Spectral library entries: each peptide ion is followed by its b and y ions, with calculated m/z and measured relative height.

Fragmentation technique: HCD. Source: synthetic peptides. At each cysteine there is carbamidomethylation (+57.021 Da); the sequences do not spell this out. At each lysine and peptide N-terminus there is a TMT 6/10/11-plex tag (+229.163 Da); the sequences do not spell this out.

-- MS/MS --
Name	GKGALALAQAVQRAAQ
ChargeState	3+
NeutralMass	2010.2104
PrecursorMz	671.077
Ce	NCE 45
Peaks
{"mz": 478.818, "int": 1000} b6^2+
{"mz": 443.300, "int": 880} b5^2+
{"mz": 386.758, "int": 760} b4^2+
{"mz": 535.360, "int": 500} b7^2+
{"mz": 570.879, "int": 310} b8^2+
{"mz": 634.908, "int": 250} b9^2+
{"mz": 147.076, "int": 190} y1
{"mz": 743.416, "int": 180} y7
{"mz": 942.512, "int": 160} y9
{"mz": 351.239, "int": 130} b3^2+
{"mz": 445.252, "int": 110} y4
{"mz": 670.427, "int": 110} b10^2+
{"mz": 772.508, "int": 110} b4
{"mz": 871.474, "int": 90} y8
{"mz": 885.592, "int": 90} b5
{"mz": 956.629, "int": 90} b6
{"mz": 573.310, "int": 80} y5
{"mz": 672.379, "int": 80} y6
{"mz": 701.471, "int": 70} b3
{"mz": 1055.596, "int": 70} y10
{"mz": 218.114, "int": 60} y2
{"mz": 287.192, "int": 60} b1
{"mz": 1126.633, "int": 60} y11
{"mz": 322.728, "int": 40} b2^2+
{"mz": 1069.713, "int": 30} b7
{"mz": 1140.750, "int": 30} b8
{"mz": 1239.717, "int": 30} y12
{"mz": 1367.775, "int": 30} y14
{"mz": 644.450, "int": 20} b2
{"mz": 783.990, "int": 20} b12^2+
{"mz": 289.151, "int": 10} y3
{"mz": 1310.754, "int": 10} y13

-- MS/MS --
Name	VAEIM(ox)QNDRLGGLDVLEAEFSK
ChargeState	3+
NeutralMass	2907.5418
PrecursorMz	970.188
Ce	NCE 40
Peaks
{"mz": 529.318, "int": 1000} b3
{"mz": 329.239, "int": 750} b1
{"mz": 376.276, "int": 530} y1
{"mz": 463.308, "int": 500} y2
{"mz": 610.376, "int": 500} y3
{"mz": 400.276, "int": 480} b2
{"mz": 642.402, "int": 480} b4
{"mz": 810.456, "int": 400} y5
{"mz": 881.999, "int": 330} y14^2+
{"mz": 939.498, "int": 300} y6
{"mz": 1052.583, "int": 270} y7
{"mz": 1151.651, "int": 250} y8
{"mz": 739.419, "int": 240} y4
{"mz": 789.438, "int": 70} b5
{"mz": 879.456, "int": 70} b14^2+
{"mz": 1266.678, "int": 70} y9
{"mz": 1223.628, "int": 60} b20^2+
{"mz": 1606.889, "int": 60} y13
{"mz": 996.534, "int": 50} y16^2+
{"mz": 1493.805, "int": 50} y12
{"mz": 1031.539, "int": 40} b7
{"mz": 917.496, "int": 30} b6
{"mz": 1060.563, "int": 30} y17^2+
{"mz": 1302.667, "int": 30} b9
{"mz": 1436.783, "int": 30} y11
{"mz": 651.837, "int": 20} b9^2+
{"mz": 928.991, "int": 20} b15^2+
{"mz": 1050.054, "int": 20} b17^2+
{"mz": 1146.566, "int": 20} b8

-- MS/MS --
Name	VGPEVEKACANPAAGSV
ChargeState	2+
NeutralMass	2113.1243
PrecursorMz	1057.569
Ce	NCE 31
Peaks
{"mz": 807.440, "int": 1000} b11^2+
{"mz": 891.485, "int": 660} b13^2+
{"mz": 927.003, "int": 590} b14^2+
{"mz": 501.267, "int": 320} y6
{"mz": 329.239, "int": 300} b1
{"mz": 955.514, "int": 260} b15^2+
{"mz": 999.030, "int": 190} b16^2+
{"mz": 750.418, "int": 150} b10^2+
{"mz": 855.966, "int": 140} b12^2+
{"mz": 714.900, "int": 130} b9^2+
{"mz": 386.260, "int": 120} b2
{"mz": 612.355, "int": 90} b4
{"mz": 1613.872, "int": 90} b11
{"mz": 840.466, "int": 70} b6
{"mz": 634.884, "int": 60} b8^2+
{"mz": 711.424, "int": 50} b5
{"mz": 1268.761, "int": 40} b8
{"mz": 1274.672, "int": 40} y11
{"mz": 615.310, "int": 30} y7
{"mz": 1197.724, "int": 30} b7
{"mz": 1499.829, "int": 30} b10
{"mz": 1785.900, "int": 30} y16
{"mz": 333.177, "int": 20} y4
{"mz": 893.454, "int": 20} y16^2+
{"mz": 1403.715, "int": 20} y12
{"mz": 1428.792, "int": 10} b9
{"mz": 1502.783, "int": 10} y13

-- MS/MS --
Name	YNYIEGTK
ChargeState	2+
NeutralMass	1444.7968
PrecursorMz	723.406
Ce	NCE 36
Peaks
{"mz": 534.345, "int": 1000} y3
{"mz": 663.387, "int": 1000} y4
{"mz": 670.340, "int": 900} b3
{"mz": 912.466, "int": 670} b5
{"mz": 393.234, "int": 640} b1
{"mz": 507.276, "int": 640} b2
{"mz": 783.424, "int": 620} b4
{"mz": 776.472, "int": 580} y5
{"mz": 1053.578, "int": 580} y7
{"mz": 376.276, "int": 560} y1
{"mz": 939.535, "int": 400} y6
{"mz": 1070.536, "int": 190} b7
{"mz": 477.323, "int": 180} y2
{"mz": 969.488, "int": 150} b6

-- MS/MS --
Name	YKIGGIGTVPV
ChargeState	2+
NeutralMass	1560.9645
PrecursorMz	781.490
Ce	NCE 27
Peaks
{"mz": 674.424, "int": 1000} b9^2+
{"mz": 215.139, "int": 230} y2
{"mz": 624.889, "int": 190} b8^2+
{"mz": 1347.840, "int": 70} b9
{"mz": 314.207, "int": 20} y3
{"mz": 545.855, "int": 20} b6^2+
{"mz": 1248.772, "int": 20} b8
{"mz": 574.366, "int": 10} b7^2+

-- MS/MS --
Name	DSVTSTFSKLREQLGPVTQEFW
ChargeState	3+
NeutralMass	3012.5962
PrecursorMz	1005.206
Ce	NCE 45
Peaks
{"mz": 345.197, "int": 1000} b1
{"mz": 432.229, "int": 800} b2
{"mz": 205.097, "int": 710} y1
{"mz": 531.298, "int": 480} b3
{"mz": 632.345, "int": 310} b4
{"mz": 719.377, "int": 240} b5
{"mz": 352.166, "int": 220} y2
{"mz": 706.395, "int": 170} b9^2+
{"mz": 820.425, "int": 160} b6
{"mz": 905.509, "int": 120} b12^2+
{"mz": 762.937, "int": 110} b10^2+
{"mz": 969.538, "int": 110} b13^2+
{"mz": 1026.080, "int": 100} b14^2+
{"mz": 840.988, "int": 60} b11^2+